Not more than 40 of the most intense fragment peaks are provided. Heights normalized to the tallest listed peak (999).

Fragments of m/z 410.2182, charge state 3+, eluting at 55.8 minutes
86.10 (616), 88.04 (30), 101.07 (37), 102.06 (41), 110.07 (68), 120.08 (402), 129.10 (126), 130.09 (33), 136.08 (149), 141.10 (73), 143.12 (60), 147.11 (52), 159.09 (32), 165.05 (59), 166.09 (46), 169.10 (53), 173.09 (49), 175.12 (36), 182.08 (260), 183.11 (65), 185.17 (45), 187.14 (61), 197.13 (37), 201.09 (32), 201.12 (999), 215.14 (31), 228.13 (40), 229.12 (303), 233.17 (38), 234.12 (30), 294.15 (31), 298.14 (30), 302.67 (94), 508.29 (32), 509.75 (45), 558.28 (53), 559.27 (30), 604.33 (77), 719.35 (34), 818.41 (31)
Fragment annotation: [(86.10, "immonium L/I"), (129.10, "y1-H2O"), (302.67, "y4²⁺"), (604.33, "y4"), (558.28, "y9²⁺"), (147.11, "y1"), (509.75, "y8²⁺"), (102.06, "immonium E"), (719.35, "y5"), (130.09, "y1-NH3"), (159.09, "immonium W"), (818.41, "y6"), (294.15, "y4-NH3²⁺"), (298.14, "internal PAE"), (88.04, "immonium D")]
Matches:
* LPAEVDWRDK | fairly high
Mods: none
Chemical formula: C55H85N15O17
Precursor mass error: +6.5 ppm
Cleavages seen: 6 of 9
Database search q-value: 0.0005
Precursor neutral mass: 1227.633 Da
Peptide ends: one end was not made by the enzyme
Order taken from the database: A3-E4, W7-D9

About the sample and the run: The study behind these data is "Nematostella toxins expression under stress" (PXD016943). The analysed material came from Nematostella vectensis. Sample conditions: material: whole polyps (3 females pooled); strain: North Carolina population; treatment: control (20 °C, normal conditions). The enzyme used for digestion was trypsin. Run on Q Exactive, fragmented with HCD.